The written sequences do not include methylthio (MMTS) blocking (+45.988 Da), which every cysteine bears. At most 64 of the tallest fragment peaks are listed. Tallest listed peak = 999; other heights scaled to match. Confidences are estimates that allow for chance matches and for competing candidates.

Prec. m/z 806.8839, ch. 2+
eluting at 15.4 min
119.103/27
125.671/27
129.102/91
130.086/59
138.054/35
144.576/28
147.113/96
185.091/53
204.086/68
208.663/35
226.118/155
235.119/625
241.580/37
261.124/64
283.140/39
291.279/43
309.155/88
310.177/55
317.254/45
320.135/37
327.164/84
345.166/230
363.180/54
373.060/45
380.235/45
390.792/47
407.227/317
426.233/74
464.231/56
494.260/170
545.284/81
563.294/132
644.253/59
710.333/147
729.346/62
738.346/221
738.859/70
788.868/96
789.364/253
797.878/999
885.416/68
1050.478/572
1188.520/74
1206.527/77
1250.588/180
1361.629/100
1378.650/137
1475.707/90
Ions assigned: 147.113 (y1+ +K) | 310.177 (y2+ +Y) | 407.227 (y3+ +P) | 494.260 (y4+ +S) | 710.333 (y6+ +SE) | 1050.478 (y9+ +PQD) | 1250.588 (y11+ +TV) | 1378.650 (y12+ +Q) | 1475.707 (y13+ +P) | 738.346 (y13++) | 235.119 (b2+ +HP) | 363.180 (b3+ +Q) | 464.231 (b4+ +T) | 563.294 (b5+ +V) | 1206.527 (b11+) | 129.102 (y1-H2O+) | 130.086 (y1-NH3+) | 1361.629 (y12-NH3+) | 729.346 (y13-H2O++) | 345.166 (b3-H2O+) | 545.284 (b5-H2O+) | 885.416 (b8-H2O+) | 1188.520 (b11-H2O+) | 797.878 (precursor-H2O++) | 185.091 (int SP) | 226.118 (int PQ) | 261.124 (int PY) | 309.155 (int PQT-H2O) | 327.164 (int PQT) | 426.233 (int PQTV) | 644.253 (int PQDSES)
Top candidate: HPQTVPQDSESPYK
Chance of being right: 99%
Elemental formula: C70H105N19O25 | Calculated mass: 1611.7529 Da | Bonds covered: 10 of 13 | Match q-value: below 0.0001 | Observed mass: 1611.753 Da

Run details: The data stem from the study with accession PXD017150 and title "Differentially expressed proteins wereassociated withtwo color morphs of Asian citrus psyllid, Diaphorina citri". In terms of species, the sample is from Diaphorina citri. Proteolysis was carried out with trypsin. These spectra were measured on Q Exactive.